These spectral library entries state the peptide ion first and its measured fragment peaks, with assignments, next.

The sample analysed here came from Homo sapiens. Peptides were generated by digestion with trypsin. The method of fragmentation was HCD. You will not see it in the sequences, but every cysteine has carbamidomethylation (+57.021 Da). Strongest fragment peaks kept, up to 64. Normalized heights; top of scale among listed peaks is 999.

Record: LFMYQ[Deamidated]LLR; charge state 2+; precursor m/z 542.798
120.08	376	imm F
136.08	16	imm Y
158.46	14	?
171.72	18	?
175.12	97	y1
203.12	35	?
215.14	21	?
233.17	635	a2
251.12	44	int FM-CO
256.00	27	?
257.00	16	?
261.16	316	b2
261.18	20	?
267.12	44	?
269.80	19	?
271.18	26	y2-NH3
274.02	48	?
279.12	21	int FM
284.01	226	?
290.20	20	?
293.11	21	int YQ[Deamidated]
297.03	24	?
315.04	340	?
401.29	80	y3
424.16	27	int MYQ[Deamidated]
455.97	23	?
457.31	21	?
465.96	31	?
486.94	24	?
497.00	31	?
530.33	146	y4
547.99	22	?
692.42	33	?
693.40	452	y5
823.46	83	?
824.44	999	y6
971.51	271	y7
Estimated confidence: 99%

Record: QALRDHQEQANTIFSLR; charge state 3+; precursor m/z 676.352
129.10	106	?
136.07	80	?
147.11	61	?
158.09	68	y1-NH3
175.12	159	y1
182.09	51	b2-H2O
199.18	123	?
215.14	114	int TI
217.14	452	?
227.17	63	?
229.12	72	?
263.07	74	?
289.82	63	?
298.75	57	?
313.02	344	?
360.15	283	?
360.70	68	?
369.70	88	?
416.21	92	b7-H2O++
416.70	238	b7-NH3++
425.22	237	b7++
481.23	90	b8-NH3++
489.74	536	b8++
513.31	910	?
522.30	402	y4
522.75	124	?
532.97	74	?
545.26	441	b9-NH3++
553.77	246	b9++
580.78	126	b10-NH3++
589.29	344	b10++
635.38	264	y5
642.35	299	?
644.83	251	y11-H2O++
651.29	79	?
659.32	88	?
664.35	103	?
664.67	340	?
665.01	939	?
670.35	729	p-H2O+++
670.68	999	p-NH3+++
679.32	75	?
687.82	250	b12-H2O++
704.34	90	b6-NH3
721.37	489	b6
736.43	282	y6
784.40	592	?
789.42	236	?
846.45	770	?
849.42	123	b7
850.48	538	y7
914.97	104	?
921.51	385	y8
929.48	99	?
993.48	123	?
1014.48	148	?
1032.54	107	y9-NH3
1044.51	99	?
1049.57	324	y9
1108.51	492	?
1123.25	82	?
1127.57	128	?
1178.63	148	y10
1875.93	86	?
Estimated confidence: 99%

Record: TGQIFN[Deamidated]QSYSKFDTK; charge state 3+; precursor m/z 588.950
120.08	558	imm F
129.07	72	?
129.10	417	y1-H2O
130.09	82	y1-NH3
131.08	73	a2
133.09	85	?
136.08	84	imm Y
147.11	241	y1
155.12	69	?
159.08	377	b2
173.13	836	?
175.12	89	?
176.10	162	?
186.09	154	int GQ
197.13	116	?
201.12	334	?
202.08	97	?
212.14	75	?
215.14	127	?
219.13	164	?
230.15	91	y2-H2O
233.16	175	?
243.13	166	?
244.09	80	int N[Deamidated]Q
248.16	807	y2
254.15	542	?
263.10	101	int FN[Deamidated]
270.14	76	?
272.16	297	?
287.13	574	b3
310.25	67	?
325.22	273	?
342.20	102	?
343.24	95	?
351.21	71	?
353.22	674	?
371.23	87	?
415.43	75	?
440.25	269	?
452.55	72	?
530.26	107	b5-NH3
543.76	310	y9-NH3++
552.27	105	y9++
556.31	166	?
571.35	85	?
609.78	154	y10++
671.31	114	?
683.32	999	y11++
704.96	88	?
725.39	161	y6
728.33	135	?
739.86	390	y12++
776.35	286	?
780.33	89	?
844.47	95	?
888.44	155	y7
891.42	117	?
971.41	126	?
975.47	177	y8
976.46	807	?
1022.95	86	?
1118.48	178	?
1218.57	109	y10
1365.64	120	y11
Estimated confidence: 95%
Competing matches: TGQIFNQ[Deamidated]SYSKFDTK [5%]